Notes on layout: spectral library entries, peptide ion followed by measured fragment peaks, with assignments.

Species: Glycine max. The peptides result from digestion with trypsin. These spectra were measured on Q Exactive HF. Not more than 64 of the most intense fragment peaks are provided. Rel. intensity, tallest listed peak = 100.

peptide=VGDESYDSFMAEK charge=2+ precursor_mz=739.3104
102.055 34 imm E
104.054 6 imm M
110.072 9
120.081 29 imm F
127.050 11
127.086 9
129.102 100 a2
130.086 35 y1-NH3
136.076 45 imm Y
143.118 21
145.061 7 internal-GD-CO
147.112 47 y1
157.097 52 b2
173.056 36 internal-GD
173.092 7
175.119 10
181.061 8
185.165 6
195.087 7
199.071 7 internal-ES-H2O
200.140 12
203.084 9 internal-MA
217.082 36 internal-ES
223.107 9
245.076 35 internal-DE
258.144 36 y2-H2O
270.107 7
272.124 84 b3
276.156 25 y2
302.099 22 internal-GDE
332.116 8
338.133 8
347.192 67 y3
350.136 7 internal-DSF
358.151 6
366.132 9 internal-SYD
371.118 7
373.175 10
389.131 9 internal-GDES
478.231 40 y4
552.209 7
625.304 11 y5
712.334 46 y6
827.358 49 y7
990.424 42 y8
991.413 27
1077.453 42 y9
1078.443 28
1206.483 8
1378.514 28
1380.536 8
Assignment confidence: confident, 99%

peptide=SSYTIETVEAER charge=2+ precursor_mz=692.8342
101.071 3
102.055 6 imm E
110.072 7
119.050 3
120.081 12
127.087 17
129.103 17
130.086 8
136.076 100 imm Y
143.082 3
143.118 3
147.076 4 a2
147.113 13
155.081 33
157.134 3
158.092 4 y1-NH3
171.112 3
175.071 11 b2
175.119 21 y1
183.149 2
185.129 4
187.143 10 internal-TI-CO
195.088 3
200.138 3
201.124 4 internal-TV
207.113 8
214.119 4
215.139 4 internal-TI
223.108 4
237.123 3 internal-YT-CO
243.134 2 internal-IE
244.164 3
247.107 10 internal-YT-H2O
250.155 4
262.141 3
265.118 9 internal-YT
268.163 3
320.125 16 b3-H2O
334.138 3
338.135 3 b3
360.190 3
375.198 7 y3
403.162 3
421.170 17 b4-H2O
439.181 8 b4
482.190 3
504.238 4 y4
558.252 8
558.752 10
603.309 7 y5
704.357 26 y6
732.386 4
815.383 5 y7-H2O
833.399 50 y7
921.386 3
939.451 3
946.491 17 y8
947.479 8
969.390 3
1018.436 8
1047.531 18 y9
1048.513 10
1115.482 4
Assignment confidence: confident, 99%

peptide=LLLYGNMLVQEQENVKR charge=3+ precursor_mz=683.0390
147.112 6
157.097 41
159.091 10
172.071 9 internal-GN
175.119 31 y1
185.165 6
187.071 10
193.097 19 internal-YG-CO
199.180 100 a2
205.100 44
217.137 7
221.092 15 internal-YG
227.175 67 b2
233.095 26
242.150 18
249.160 18 internal-LY-CO
277.155 10 internal-LY
303.111 14 internal-GNM
303.214 7 y2
335.135 25 internal-YGN
340.260 9 b3
350.135 6
359.174 7 internal-NML
361.198 6
390.177 7
399.170 9
403.199 6
416.196 9 internal-GNML
516.328 9 y4
534.242 6
561.314 15
569.332 7
579.260 9
645.372 11 y5
660.382 19
734.362 8
760.448 7
772.900 9 y13++
773.411 25
774.426 7
783.393 7
816.474 28
854.430 8 y14++
854.930 11 y14++ M+1
877.447 7
882.465 12
902.467 29 y7
911.478 9
945.509 16
947.504 8
1011.514 11
1012.517 13 y8-H2O
1013.505 12 y8-NH3
1025.522 7
1030.528 57 y8
1060.542 18
1124.582 12
1129.595 53 y9
1131.583 42
1139.600 9
1242.678 20 y10
1254.643 6
1373.723 7 y11
1544.799 6 y13
Assignment confidence: confident, 99%

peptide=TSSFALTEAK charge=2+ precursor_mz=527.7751
74.061 56 a1
84.045 12 imm E-H2O
84.081 26 imm K-NH3
86.097 100 imm L/I
87.056 8
98.060 10
101.071 8
102.055 10 imm E
110.072 13
116.071 27
120.081 55 imm F
129.102 32 y1-H2O
130.086 11 y1-NH3
136.076 94
143.082 18
143.118 8
145.061 9
145.097 21
147.113 24 y1
161.092 74 a2
171.076 23 b2-H2O
173.092 21
175.118 17
183.113 15
187.143 8 internal-LT-CO
189.087 34 b2
189.102 8
200.140 11 y2-H2O
204.134 6
207.112 33 internal-SF-CO
211.107 9
215.139 7 internal-LT
218.150 29 y2
219.112 7 internal-FA
221.129 8
228.134 7
233.128 7
235.107 12 internal-SF
240.098 10
258.107 18 b3-H2O
261.123 8
263.102 6
280.129 6
288.133 6 internal-SFA-H2O
291.166 7
302.134 6 internal-TEA
306.145 16 internal-SFA
329.181 13 y3-H2O
347.193 11 y3
360.687 8
397.209 6
442.265 9
448.240 28 y4
508.287 12
561.322 20 y5
567.275 9
623.318 16
632.361 36 y6
633.356 8
720.365 25
730.331 7
779.427 15 y7
827.391 12
866.455 16 y8
Assignment confidence: confident, 99%

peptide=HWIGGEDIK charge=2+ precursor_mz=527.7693
74.061 4
83.061 4
84.045 8 imm E-H2O
84.081 32 imm K-NH3
86.097 64 imm L/I
88.040 5 imm D
101.071 4
102.055 7 imm E
104.053 9
110.071 100 imm H
120.081 48
129.102 35 y1-H2O
130.086 27 y1-NH3
133.043 4
136.075 21
138.066 5
140.070 3
141.102 3
143.118 3
145.097 4
147.113 46 y1
157.134 3
159.091 13 imm W
159.112 6
165.077 6
165.101 6
175.119 7
183.113 4
185.092 3
187.107 3
191.117 14
195.087 5
197.128 3
201.123 4
215.139 3
219.112 7
234.145 4
242.185 3 y2-H2O
244.092 4 internal-GGE
258.144 4
260.196 30 y2
272.174 8 internal-WI-CO
288.133 5
290.162 8
296.150 38 a2
300.170 3 internal-WI
306.141 3
324.144 40 b2
359.119 10 internal-GGED
375.222 4 y3
419.218 7 b3-H2O
437.229 5 b3
444.209 3
472.203 8
548.272 4
618.308 15 y6
647.351 5
648.351 5
658.282 3
681.324 3
731.391 15 y7
795.341 12 b7
834.445 3
917.467 6 y8
Assignment confidence: confident, 99%